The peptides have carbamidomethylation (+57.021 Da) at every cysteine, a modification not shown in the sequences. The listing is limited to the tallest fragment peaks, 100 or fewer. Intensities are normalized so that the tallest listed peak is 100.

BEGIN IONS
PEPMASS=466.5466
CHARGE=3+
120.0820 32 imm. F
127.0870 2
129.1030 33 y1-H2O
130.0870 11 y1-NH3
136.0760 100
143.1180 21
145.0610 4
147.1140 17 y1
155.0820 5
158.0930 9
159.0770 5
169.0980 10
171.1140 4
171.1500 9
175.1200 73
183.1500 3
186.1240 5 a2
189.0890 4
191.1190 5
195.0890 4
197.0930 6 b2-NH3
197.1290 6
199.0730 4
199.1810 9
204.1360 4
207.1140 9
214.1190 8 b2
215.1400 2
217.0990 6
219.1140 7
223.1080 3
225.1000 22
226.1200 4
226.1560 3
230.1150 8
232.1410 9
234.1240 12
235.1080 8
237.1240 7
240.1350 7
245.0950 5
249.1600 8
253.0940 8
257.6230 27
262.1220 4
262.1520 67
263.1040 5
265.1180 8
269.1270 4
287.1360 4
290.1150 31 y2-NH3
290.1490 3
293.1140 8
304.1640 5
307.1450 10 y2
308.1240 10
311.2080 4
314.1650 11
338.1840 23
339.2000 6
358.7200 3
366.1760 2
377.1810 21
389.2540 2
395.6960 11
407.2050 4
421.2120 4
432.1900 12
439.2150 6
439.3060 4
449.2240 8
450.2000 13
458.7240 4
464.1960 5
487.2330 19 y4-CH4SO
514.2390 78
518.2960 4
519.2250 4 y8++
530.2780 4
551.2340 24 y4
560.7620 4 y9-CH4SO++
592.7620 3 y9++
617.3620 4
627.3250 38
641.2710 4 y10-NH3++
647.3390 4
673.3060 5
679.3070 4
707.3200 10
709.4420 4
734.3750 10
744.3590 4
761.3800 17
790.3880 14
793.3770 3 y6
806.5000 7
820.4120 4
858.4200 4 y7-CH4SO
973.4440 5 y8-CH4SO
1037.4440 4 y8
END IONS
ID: VNFDENKPM(ox)CK (probable, 90%)
Modifications: oxidation on M9 | Theoretical neutral mass: 1396.6115 Da | Precursor mass error: +4.6 ppm | Share of listed intensity explained: 20% | Cleavages seen: 6 of 10 | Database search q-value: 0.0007 | Neutral mass: 1396.618 Da | Order not shown by the fragments: V1-N2, D4-E5, N6-K7, P8-M9

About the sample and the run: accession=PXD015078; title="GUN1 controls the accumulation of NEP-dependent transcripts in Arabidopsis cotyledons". The sample analysed here came from Arabidopsis thaliana. Conditions of this sample: strain: Col-0; genotype: wild type; material: seedlings (cotyledons); treatment: none (no lincomycin); time: 6 days after sowing; extract: soluble protein fraction. The peptides come from proteins digested with trypsin. Spectra were acquired on Q Exactive.